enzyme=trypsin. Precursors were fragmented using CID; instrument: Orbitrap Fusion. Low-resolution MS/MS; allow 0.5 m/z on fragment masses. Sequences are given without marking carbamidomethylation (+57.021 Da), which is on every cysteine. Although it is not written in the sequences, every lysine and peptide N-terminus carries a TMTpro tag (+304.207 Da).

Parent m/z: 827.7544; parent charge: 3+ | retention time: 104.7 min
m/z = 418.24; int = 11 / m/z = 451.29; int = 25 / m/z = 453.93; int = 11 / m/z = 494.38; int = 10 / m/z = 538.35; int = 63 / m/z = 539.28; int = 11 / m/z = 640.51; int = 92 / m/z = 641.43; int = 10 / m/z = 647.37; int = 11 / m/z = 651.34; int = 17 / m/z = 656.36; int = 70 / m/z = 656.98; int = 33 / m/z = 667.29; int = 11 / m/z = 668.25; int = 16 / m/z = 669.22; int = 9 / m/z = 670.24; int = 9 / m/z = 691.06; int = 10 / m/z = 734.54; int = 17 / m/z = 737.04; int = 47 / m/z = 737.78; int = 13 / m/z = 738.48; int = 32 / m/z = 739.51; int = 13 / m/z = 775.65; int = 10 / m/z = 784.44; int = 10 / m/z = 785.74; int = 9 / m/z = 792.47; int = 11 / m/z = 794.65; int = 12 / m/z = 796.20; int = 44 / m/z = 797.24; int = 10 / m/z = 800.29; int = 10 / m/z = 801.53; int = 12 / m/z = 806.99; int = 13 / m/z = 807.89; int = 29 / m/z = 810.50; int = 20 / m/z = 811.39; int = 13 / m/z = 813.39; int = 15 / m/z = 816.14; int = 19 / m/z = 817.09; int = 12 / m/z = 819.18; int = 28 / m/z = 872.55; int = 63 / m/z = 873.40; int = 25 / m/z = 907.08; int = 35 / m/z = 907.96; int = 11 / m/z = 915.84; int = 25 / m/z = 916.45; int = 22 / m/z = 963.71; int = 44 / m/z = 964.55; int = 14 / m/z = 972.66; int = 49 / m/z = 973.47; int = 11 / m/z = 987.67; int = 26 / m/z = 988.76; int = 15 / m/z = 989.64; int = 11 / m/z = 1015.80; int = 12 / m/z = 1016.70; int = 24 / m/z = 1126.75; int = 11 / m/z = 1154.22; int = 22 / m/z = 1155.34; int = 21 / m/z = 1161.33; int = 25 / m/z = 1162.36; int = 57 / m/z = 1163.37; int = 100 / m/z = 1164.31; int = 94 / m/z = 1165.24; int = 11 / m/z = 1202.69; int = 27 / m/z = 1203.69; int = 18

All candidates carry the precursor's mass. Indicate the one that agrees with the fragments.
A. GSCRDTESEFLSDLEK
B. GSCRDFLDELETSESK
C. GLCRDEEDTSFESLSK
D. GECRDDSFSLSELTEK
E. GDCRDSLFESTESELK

The answer is C. Match counts for b and y ions: 6 for A, 9 for B, 15 for C, 6 for D and 3 for E.

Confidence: very strong
Peak annotations: y1+ (451.29) | b5++ (453.93) | y2+ (538.35) | y2+ iso1 (539.28) | b8++ (640.51) | y3+ (651.34) | b9++ (691.06) | b10++ (734.54) | y4+ (738.48) | y4+ iso1 (739.51) | b11++ (807.89) | b12++ (872.55) | b13-H2O++ (907.08) | b13++ (915.84) | b14++ (972.66) | y8+ (1202.69) | y8+ iso1 (1203.69)